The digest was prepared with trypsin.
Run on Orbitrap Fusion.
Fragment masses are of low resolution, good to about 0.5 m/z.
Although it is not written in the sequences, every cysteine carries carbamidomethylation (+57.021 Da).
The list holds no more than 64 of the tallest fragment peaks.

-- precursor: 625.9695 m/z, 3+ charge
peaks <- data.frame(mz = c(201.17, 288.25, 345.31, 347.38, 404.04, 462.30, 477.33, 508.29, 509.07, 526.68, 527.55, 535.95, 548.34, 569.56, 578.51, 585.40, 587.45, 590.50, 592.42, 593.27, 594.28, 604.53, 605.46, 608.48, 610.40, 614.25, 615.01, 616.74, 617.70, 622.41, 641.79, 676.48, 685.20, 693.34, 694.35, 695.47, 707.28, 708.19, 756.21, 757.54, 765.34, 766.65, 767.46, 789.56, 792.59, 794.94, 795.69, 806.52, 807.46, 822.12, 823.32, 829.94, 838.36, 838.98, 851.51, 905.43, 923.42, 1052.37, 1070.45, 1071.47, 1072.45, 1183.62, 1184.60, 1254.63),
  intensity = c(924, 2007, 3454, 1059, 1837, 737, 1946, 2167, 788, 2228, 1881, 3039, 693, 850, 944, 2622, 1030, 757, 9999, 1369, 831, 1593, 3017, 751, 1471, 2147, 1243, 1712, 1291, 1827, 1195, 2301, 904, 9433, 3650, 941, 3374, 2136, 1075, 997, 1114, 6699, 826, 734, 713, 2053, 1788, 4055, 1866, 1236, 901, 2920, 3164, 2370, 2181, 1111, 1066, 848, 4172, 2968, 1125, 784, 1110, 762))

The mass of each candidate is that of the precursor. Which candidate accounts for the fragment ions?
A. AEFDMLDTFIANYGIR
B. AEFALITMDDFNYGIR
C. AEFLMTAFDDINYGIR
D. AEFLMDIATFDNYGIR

Answer: A

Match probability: 99%
Marked peaks:
* 592.42 = b10^2
* 693.34 = y6
* 766.65 = b13^2
* 1070.45 = b9
* 806.52 = y7
* 694.35 = y6 13C
* 345.31 = y3
* 707.28 = b6
* 838.36 = y14^2
* 535.95 = b9^2
* 1071.47 = b9 13C
* 585.40 = y10^2
* 526.68 = b9-H2O^2
* 851.51 = b15^2
* 508.29 = y4
* 794.94 = b14^2
* 288.25 = y2
* 477.33 = y8^2
* 807.46 = y7 13C
* 622.41 = y5
* 641.79 = y11^2
* 765.34 = y13^2
* 923.42 = b8
* 347.38 = y6^2
* 757.54 = b13-H2O^2
* 201.17 = b2
* 1183.62 = b10
* 1254.63 = b11
* 462.30 = b8^2
* 789.56 = y7-NH3